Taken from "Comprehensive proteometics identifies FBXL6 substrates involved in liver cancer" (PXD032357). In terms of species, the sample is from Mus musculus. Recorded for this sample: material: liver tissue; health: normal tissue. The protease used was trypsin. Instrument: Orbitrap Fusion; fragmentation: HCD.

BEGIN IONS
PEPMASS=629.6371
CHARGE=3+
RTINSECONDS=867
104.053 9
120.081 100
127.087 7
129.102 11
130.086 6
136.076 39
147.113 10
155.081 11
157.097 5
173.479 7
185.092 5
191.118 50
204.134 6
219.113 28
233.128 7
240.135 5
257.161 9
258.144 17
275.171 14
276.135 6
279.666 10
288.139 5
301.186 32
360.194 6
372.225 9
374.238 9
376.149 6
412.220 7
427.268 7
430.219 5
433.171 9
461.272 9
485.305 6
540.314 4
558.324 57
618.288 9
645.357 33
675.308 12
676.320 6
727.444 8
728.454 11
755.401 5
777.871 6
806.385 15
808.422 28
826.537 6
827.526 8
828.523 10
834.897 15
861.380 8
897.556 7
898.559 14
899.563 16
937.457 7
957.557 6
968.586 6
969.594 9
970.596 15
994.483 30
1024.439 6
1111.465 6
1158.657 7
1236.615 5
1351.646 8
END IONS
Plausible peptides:
* FAGPYDK(gg)GEYSPSVQK, 0.99
PTMs: a diglycine remnant of ubiquitin on K7
Calculated monoisotopic mass: 1885.8846 Da
Bonds covered: 13 of 15
Protein: Uricase (Uox, P25688)
Taxon: Mus musculus
Observed mass: 1885.889 Da
Residues the ladder does not order: F1-A2, P4-Y5
Ion assignments: 120.08 -> Imm-F; 127.09 -> internal GP-CO; 129.10 -> y_1-H2O; 130.09 -> y_1-NH3; 136.08 -> Imm-Y; 147.11 -> y_1; 155.08 -> internal GP; 157.10 -> internal SP-CO; 185.09 -> internal SP; 191.12 -> a_2; 219.11 -> b_2; 257.16 -> y_2-H2O; 258.14 -> y_2-NH3; 275.17 -> y_2; 276.14 -> b_3; 279.67 -> y_5 2+; 374.24 -> y_3; 376.15 -> internal PYD; 412.22 -> internal PSVQ; 433.17 -> internal GPYD; 461.27 -> y_4; 540.31 -> y_5-H2O; 558.32 -> y_5; 618.29 -> internal PYDK(gg); 645.36 -> y_6; 675.31 -> internal PYDK(gg)G; 806.39 -> y_13 2+; 808.42 -> y_7; 834.90 -> y_14 2+; 937.46 -> y_8; 994.48 -> y_9; 1236.62 -> y_10; 1351.65 -> y_11